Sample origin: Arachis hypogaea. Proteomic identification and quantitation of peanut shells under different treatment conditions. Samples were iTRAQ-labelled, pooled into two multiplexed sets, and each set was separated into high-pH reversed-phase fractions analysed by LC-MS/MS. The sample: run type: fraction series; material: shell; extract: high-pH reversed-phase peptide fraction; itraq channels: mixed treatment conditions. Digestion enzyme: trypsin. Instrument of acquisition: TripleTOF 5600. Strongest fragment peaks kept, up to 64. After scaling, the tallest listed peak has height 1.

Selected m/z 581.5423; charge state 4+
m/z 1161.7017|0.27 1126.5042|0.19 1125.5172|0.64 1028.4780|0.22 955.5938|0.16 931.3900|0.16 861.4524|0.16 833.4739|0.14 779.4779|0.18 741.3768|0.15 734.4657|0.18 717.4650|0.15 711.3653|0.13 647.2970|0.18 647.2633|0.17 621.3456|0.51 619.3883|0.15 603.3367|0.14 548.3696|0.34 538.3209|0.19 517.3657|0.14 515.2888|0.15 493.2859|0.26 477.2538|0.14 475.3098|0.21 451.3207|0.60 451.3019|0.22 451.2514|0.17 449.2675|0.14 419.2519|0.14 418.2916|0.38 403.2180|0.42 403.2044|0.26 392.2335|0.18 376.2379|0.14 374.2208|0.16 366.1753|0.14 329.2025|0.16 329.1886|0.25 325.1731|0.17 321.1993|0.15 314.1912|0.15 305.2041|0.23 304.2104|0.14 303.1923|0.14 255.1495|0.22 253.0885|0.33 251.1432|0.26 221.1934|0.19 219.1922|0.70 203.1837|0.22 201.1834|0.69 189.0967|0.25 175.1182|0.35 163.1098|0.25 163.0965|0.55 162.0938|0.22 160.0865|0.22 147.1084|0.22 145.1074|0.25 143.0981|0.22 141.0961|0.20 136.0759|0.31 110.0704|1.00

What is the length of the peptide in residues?
A total of 17 residues.

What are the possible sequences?
(+304.21)-STQLVIHDPPFHEDMPR
Assignment confidence: secure, 99%

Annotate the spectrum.
y1 +R at 175.12, y3 +MP at 403.22, y5 +ED at 647.30, y7 +FH at 931.39, y8 +P at 1028.48, y9 +P at 1125.52, b1 +(+304.21)-S at 392.23, b2 +T at 493.29, b3 +Q at 621.35, b5 +LV at 833.47, y2-NH3 at 255.15, b3-H2O at 603.34, IHD internal at 366.18, imm. H at 110.07, y9 isotope at 1126.50